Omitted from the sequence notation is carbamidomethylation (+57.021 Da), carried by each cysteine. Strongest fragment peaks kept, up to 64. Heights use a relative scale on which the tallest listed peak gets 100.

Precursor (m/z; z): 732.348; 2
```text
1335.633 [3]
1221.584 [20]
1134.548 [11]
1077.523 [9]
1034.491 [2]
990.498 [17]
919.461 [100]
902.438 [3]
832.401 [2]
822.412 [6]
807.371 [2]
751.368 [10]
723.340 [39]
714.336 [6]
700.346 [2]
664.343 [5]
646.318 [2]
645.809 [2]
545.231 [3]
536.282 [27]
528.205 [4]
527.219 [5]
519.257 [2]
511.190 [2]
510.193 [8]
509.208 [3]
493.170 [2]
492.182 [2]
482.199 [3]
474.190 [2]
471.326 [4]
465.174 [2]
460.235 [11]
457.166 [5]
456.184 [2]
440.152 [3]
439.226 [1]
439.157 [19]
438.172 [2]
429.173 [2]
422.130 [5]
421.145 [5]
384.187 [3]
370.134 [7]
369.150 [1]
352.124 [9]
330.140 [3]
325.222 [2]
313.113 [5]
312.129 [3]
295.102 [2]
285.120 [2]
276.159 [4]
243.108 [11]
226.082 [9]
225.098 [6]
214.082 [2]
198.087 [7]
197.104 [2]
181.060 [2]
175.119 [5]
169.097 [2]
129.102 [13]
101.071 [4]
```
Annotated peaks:
| m/z | ion |
|---|---|
| 175.119 | y1 |
| 439.226 | y3 |
| 536.282 | y4 |
| 664.343 | y5 |
| 751.368 | y6 |
| 822.412 | y7 |
| 919.461 | y8 |
| 460.235 | y8²⁺ |
| 990.498 | y9 |
| 1077.523 | y10 |
| 1134.548 | y11 |
| 1221.584 | y12 |
| 1335.633 | y13 |
| 243.108 | b2 |
| 330.140 | b3 |
| 474.190 | b5 |
| 545.231 | b6 |
| 519.257 | y4-NH3 |
| 902.438 | y8-NH3 |
| 225.098 | b2-H2O |
| 226.082 | b2-NH3 |
| 312.129 | b3-H2O |
| 313.113 | b3-NH3 |
| 369.150 | b4-H2O |
| 370.134 | b4-NH3 |
| 456.184 | b5-H2O |
| 457.166 | b5-NH3 |
| 527.219 | b6-H2O |
| 528.205 | b6-NH3 |
| 101.071 | a1 |
| 723.340 | precursor-H2O²⁺ |
| 169.097 | internal AP |
| 384.187 | internal PASQ |
Sequence: QNSGSAPASQPYTR, almost certain
Theoretical neutral mass: 1462.6801 Da
Bonds covered: 12 of 13
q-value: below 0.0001
Observed mass: 1462.681 Da

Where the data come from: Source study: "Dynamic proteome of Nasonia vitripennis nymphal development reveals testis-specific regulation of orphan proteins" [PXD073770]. Biological source: Nasonia vitripennis. Protein digestion was performed with trypsin. The experiment used Q Exactive HF as its mass spectrometer.